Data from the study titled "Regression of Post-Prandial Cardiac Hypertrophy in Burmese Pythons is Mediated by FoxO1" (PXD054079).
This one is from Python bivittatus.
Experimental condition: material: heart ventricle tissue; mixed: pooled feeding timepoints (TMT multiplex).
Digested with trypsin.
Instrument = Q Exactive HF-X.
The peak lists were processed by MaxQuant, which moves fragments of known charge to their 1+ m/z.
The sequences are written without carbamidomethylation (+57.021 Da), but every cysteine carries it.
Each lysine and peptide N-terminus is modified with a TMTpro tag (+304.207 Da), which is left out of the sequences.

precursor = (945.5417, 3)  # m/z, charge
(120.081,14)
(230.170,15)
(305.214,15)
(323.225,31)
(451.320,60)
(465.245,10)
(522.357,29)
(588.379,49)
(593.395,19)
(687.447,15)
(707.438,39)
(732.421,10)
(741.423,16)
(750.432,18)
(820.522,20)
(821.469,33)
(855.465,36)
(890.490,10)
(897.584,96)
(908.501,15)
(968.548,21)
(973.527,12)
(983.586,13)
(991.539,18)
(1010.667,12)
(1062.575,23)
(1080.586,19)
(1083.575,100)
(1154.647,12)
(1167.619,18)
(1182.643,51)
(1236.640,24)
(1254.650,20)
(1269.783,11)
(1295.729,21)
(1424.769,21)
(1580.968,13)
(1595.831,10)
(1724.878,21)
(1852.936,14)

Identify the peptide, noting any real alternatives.
SVTSAASTASSPTLSATLPLVHK (high, 99%)

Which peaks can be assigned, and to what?
cleaved tag (305.214), y1 (451.320), y2 (588.379), y3 (687.447), b5-H2O (732.421), b5 (750.432), b6 (821.469), b7-H2O (890.490), y5 (897.584), b7 (908.501), b8-H2O (991.539), y6 (1010.667), b9-H2O (1062.575), b9 (1080.586), b10 (1167.619), b11-H2O (1236.640), b11 (1254.650), y9 (1269.783), y12 (1580.968)